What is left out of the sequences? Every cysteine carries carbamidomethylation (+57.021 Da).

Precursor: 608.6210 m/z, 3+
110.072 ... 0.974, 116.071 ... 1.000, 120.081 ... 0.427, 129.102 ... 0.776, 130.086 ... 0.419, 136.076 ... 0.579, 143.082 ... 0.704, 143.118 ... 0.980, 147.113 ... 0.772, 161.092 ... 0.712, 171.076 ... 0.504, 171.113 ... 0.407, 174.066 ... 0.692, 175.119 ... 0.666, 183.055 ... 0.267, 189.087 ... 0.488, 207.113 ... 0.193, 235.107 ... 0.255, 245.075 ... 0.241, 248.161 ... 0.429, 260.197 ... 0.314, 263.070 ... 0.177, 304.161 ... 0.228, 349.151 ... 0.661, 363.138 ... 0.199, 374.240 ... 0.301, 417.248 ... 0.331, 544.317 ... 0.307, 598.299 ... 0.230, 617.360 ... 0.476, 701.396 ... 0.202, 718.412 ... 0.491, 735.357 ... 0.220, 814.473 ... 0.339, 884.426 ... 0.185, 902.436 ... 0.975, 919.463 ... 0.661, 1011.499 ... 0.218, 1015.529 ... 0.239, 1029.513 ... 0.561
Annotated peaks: 147.11 [y1+], 248.16 [y2+], 1015.53 [y8+], 189.09 [b2+], 129.10 [y1-H2O+], 130.09 [y1-NH3+], 116.07 [y2-NH3++], 814.47 [y7-CH4SO+], 171.08 [b2-H2O+], 161.09 [a2+], 110.07 [imm(H)], 136.08 [imm(Y)]
Matches:
  STEDVYNHM[Oxidation]LQELTK - fairly high
Elemental formula: C77H122N20O29S; Calculated mass: 1822.8407 Da; Matched intensity: 38%; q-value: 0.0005; Observed mass: 1822.841 Da; Order not fixed by the main ion series: S1-T2, E3-N7, H8-L13

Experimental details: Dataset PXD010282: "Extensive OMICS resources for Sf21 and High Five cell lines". The study's record names Spodoptera frugiperda and Trichoplusia ni. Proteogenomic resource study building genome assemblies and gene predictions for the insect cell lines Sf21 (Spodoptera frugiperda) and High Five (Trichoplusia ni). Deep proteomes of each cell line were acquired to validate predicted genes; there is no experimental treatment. Recorded for this sample: strain: Sf21; material: cells; extract: tryptic peptides, high pH reversed-phase prefractionated; method: MaxQuant Andromeda peak list, HCD FTMS. Peptides were produced with trypsin as the protease. The software merged each recognised isotope cluster into one peak at charge 1.